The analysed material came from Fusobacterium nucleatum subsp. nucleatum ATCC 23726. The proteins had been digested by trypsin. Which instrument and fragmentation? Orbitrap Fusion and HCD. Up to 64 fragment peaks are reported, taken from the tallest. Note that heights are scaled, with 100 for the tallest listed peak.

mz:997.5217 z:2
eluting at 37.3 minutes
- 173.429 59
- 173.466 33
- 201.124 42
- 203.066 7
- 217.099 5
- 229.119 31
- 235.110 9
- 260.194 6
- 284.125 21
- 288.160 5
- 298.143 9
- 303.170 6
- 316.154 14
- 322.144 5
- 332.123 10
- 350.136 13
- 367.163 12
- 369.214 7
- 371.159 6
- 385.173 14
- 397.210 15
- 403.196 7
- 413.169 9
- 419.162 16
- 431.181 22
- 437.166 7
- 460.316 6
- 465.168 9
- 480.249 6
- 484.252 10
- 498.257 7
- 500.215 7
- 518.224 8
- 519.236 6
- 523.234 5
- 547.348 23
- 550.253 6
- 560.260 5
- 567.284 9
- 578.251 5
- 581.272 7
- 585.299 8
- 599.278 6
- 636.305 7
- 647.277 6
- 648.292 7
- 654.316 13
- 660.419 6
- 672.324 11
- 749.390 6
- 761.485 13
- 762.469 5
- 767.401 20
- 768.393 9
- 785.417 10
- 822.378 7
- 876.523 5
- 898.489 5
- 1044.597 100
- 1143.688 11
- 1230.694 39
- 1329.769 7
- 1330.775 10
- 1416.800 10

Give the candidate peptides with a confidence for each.
DISDFSVSVPADTISSIIK 99%

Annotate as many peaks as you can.
201.124: a2; 203.066: int SD; 217.099: int FS-H2O; 229.119: b2; 235.110: int FS; 260.194: y2; 284.125: int PAD; 288.160: a3; 298.143: b3-H2O; 316.154: b3; 332.123: int SDF-H2O; 350.136: int SDF; 385.173: int PADT; 413.169: b4-H2O; 431.181: b4; 437.166: int SDFS; 460.316: y4; 498.257: int PADTI; 547.348: y5; 550.253: a5; 578.251: b5; 647.277: b6-H2O; 660.419: y6; 761.485: y7; 1044.597: y10; 1230.694: y12; 1329.769: y13; 1330.775: y13+i; 1416.800: y14